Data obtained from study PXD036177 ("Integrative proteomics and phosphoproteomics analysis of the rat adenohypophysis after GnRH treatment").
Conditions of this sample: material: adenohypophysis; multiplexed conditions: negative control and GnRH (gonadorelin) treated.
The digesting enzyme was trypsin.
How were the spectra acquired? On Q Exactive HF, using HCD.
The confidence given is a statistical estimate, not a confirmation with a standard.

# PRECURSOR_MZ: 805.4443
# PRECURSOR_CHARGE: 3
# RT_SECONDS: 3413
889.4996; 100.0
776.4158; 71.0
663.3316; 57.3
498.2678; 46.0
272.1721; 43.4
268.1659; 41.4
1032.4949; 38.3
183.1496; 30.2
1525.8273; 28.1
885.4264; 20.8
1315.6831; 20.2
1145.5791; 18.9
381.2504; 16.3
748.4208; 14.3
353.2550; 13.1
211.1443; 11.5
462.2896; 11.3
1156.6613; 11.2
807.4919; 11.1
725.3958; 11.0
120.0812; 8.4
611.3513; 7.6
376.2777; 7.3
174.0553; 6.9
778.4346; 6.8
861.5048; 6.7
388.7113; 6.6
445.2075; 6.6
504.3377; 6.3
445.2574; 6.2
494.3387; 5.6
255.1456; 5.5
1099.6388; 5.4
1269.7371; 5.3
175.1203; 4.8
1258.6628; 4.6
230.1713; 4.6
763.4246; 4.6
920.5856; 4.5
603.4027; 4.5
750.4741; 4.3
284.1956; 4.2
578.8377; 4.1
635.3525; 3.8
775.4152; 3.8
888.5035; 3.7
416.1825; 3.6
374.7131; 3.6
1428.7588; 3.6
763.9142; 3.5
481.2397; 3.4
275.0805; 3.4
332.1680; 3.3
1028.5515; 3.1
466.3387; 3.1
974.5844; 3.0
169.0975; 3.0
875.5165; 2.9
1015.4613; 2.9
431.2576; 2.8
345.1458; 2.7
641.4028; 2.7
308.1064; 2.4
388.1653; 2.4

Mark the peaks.
175.1203 = y(1), 272.1721 = y(2), 498.2678 = y(4), 611.3513 = y(5), 725.3958 = y(6), 885.4264 = y(7), 1032.4949 = y(8), 1145.5791 = y(9), 1258.6628 = y(10), 1315.6831 = y(11), 1428.7588 = y(12), 1525.8273 = y(13), 445.2574 = b(3), 663.3316 = b(4), 776.4158 = b(5), 889.4996 = b(6), 1099.6388 = b(8), 1156.6613 = b(9), 1269.7371 = b(10), 255.1456 = y(2)-NH3, 481.2397 = y(4)-NH3, 1015.4613 = y(8)-NH3, 748.4208 = a(5), 861.5048 = a(6), 183.1496 = int(IP-CO), 211.1443 = int(IP), 268.1659 = int(PIG), 275.0805 = int(C[Carbamidomethyl]N), 284.1956 = int(IGL), 308.1064 = int(FC[Carbamidomethyl]), 381.2504 = int(IPIG), 388.1653 = int(C[Carbamidomethyl]NL), 641.4028 = int(PIGLLF), 120.0812 = immonium F, 230.1713 = intact tag

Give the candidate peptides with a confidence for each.
[TMT6plex]-SAGW[Dioxidation]IIPIGLLFC[Carbamidomethyl]NLPEPR (90%)

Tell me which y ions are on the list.
y1, y2, y4, y5, y6, y7, y8, y9, y10, y11, y12 and y13.

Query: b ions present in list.
b3, b4, b5, b6, b8, b9 and b10.